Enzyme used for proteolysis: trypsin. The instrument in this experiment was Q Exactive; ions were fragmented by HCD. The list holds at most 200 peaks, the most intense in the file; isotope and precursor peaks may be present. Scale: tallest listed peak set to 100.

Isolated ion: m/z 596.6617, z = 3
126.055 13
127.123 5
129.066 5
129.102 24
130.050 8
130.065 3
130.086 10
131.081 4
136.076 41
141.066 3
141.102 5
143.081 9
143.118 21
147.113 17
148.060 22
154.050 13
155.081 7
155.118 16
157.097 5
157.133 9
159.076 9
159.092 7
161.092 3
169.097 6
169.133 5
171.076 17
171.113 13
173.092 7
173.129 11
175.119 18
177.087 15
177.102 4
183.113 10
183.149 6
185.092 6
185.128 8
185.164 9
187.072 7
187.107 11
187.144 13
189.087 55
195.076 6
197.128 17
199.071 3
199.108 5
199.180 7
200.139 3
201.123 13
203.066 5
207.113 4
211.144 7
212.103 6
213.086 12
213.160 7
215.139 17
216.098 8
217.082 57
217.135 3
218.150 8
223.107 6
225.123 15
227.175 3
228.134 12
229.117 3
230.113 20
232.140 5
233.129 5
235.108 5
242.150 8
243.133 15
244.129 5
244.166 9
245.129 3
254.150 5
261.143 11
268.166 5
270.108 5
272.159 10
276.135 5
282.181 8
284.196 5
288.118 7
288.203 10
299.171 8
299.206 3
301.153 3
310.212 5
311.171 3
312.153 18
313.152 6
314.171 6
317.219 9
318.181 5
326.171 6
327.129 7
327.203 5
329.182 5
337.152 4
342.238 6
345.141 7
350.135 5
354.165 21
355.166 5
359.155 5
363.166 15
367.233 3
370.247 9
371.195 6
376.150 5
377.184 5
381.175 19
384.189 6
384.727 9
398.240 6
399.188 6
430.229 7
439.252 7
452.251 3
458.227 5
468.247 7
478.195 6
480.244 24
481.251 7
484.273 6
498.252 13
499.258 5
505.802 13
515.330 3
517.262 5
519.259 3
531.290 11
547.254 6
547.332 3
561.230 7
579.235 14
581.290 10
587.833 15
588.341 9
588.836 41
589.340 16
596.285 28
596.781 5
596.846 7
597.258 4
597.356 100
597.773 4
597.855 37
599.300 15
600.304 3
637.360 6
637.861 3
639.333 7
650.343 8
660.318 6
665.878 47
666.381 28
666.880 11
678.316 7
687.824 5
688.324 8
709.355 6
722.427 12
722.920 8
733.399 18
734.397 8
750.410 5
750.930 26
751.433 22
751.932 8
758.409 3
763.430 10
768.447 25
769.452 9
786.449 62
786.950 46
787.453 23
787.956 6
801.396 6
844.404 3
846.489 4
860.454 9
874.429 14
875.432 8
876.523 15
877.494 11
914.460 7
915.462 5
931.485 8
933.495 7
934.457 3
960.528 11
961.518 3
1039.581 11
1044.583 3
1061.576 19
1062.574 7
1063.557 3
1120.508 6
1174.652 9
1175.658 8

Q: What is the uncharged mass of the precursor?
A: It comes to 1786.963 Da, via (m/z − 1.00728) × 3.

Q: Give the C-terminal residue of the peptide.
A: K, that is, lysine.

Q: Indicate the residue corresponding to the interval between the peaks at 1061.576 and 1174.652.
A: The gap is 113.076, which matches leucine or isoleucine (L/I), residue mass 113.084.

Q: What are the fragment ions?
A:
147.113	y1
244.166	y2
547.332	y4
733.399	y6
846.489	y7
960.528	y8
1061.576	y9
531.290	y9²⁺
1174.652	y10
587.833	y10²⁺
665.878	y12²⁺
750.930	y14²⁺
786.449	y15²⁺
217.082	b2
288.118	b3
345.141	b4
458.227	b5
129.102	y1-H2O
130.086	y1-NH3
199.071	b2-H2O
270.108	b3-H2O
327.129	b4-H2O
189.087	a2
430.229	a5
228.134	int(GLG)
242.150	int(AGL)
299.171	int(AGLG)
311.171	int(ITN-H2O)
327.203	int(GLGV)
329.182	int(ITN)
371.195	int(EAGL)
666.381	y12²⁺+i
666.880	y12²⁺+2i
734.397	y6+i
751.433	y14²⁺+i
751.932	y14²⁺+2i
786.950	y15²⁺+i
787.453	y15²⁺+2i
787.956	y15²⁺+3i
1062.574	y9+i
1175.658	y10+i

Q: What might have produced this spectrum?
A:
1. SEAGLGVITNLGERFPK | 99%

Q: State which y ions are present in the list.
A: y1, y2, y4, y6, y7, y8, y9, y10, y12, y14 and y15.